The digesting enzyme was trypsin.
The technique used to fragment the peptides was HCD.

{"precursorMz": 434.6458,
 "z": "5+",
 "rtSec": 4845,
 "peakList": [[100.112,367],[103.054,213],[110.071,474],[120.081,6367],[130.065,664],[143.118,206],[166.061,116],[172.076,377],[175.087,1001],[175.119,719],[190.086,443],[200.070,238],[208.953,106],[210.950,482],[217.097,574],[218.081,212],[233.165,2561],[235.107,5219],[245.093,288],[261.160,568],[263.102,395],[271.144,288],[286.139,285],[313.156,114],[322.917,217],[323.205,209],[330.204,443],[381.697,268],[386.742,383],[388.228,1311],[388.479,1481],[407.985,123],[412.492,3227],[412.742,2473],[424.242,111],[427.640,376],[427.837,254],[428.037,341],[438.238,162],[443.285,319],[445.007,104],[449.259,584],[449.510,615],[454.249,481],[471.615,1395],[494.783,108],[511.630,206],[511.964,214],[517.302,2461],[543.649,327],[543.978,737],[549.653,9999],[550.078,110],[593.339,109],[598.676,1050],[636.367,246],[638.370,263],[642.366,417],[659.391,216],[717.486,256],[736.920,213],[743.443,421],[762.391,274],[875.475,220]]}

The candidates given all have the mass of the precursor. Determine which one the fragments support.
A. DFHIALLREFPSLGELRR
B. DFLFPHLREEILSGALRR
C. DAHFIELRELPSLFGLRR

B: DFLFPHLREEILSGALRR.

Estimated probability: 99%
Interpreted peaks:
549.653 y14³⁺
120.081 imm F
235.107 a2
233.165 FL-CO internal
517.302 y13³⁺
471.615 y12³⁺
598.676 y15³⁺
175.119 y1
261.160 FL internal
110.071 imm H
330.204 y6²⁺
642.366 y6-NH3
263.102 b2
386.742 y7²⁺
443.285 y8²⁺
245.093 b2-H2O
762.391 PHLREE internal
636.367 y16³⁺
659.391 y6